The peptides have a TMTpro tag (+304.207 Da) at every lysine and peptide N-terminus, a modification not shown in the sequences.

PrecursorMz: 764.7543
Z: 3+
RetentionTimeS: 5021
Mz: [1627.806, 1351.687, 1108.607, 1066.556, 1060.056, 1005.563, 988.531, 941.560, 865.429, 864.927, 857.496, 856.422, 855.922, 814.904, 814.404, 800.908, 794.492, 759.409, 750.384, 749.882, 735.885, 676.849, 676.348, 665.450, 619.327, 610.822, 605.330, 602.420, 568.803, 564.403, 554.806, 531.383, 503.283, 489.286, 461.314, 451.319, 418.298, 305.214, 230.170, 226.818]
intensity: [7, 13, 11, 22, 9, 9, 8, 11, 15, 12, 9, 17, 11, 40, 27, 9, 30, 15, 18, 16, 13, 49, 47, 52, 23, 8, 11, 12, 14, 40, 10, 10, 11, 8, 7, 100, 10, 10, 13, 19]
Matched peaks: y1 at 451.319 | y2 at 564.403 | y3 at 665.450 | y4 at 794.492 | y5 at 941.560 | b1 at 461.314 | b6 at 1005.563 | b6++ at 503.283 | b7++ at 568.803 | b8++ at 619.327 | b9 at 1351.687 | b9++ at 676.348 | b10++ at 749.882 | b11 at 1627.806 | b11++ at 814.404 | b12++ at 864.927 | b5-NH3 at 857.496 | b6-NH3 at 988.531 | b12-H2O++ at 855.922 | b12-NH3++ at 856.422 | intact tag at 305.214 | b9++ M+1 at 676.849 | b10++ M+1 at 750.384 | b11++ M+1 at 814.904 | b12++ M+1 at 865.429
Candidates:
* RWLGGMMTNFETIK (firm, 99%)
Mods: only the fixed ones
Formula: C91[13C]14H168N22[15N]4O26S2
Theoretical neutral mass: 2291.2416 Da
Cleavages seen: 9 of 13
Precursor neutral mass: 2291.241 Da

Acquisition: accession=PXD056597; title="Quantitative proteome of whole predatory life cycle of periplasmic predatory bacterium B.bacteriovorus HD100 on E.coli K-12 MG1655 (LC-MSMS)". Biological source: Bdellovibrio bacteriovorus HD100. Recorded for this sample: strain: HD100 and K-12 MG1655; material: cell pellet; genotype: wild type; medium: Ca/HEPES buffer. The protease used was trypsin. The experiment used Orbitrap Fusion Lumos as its mass spectrometer.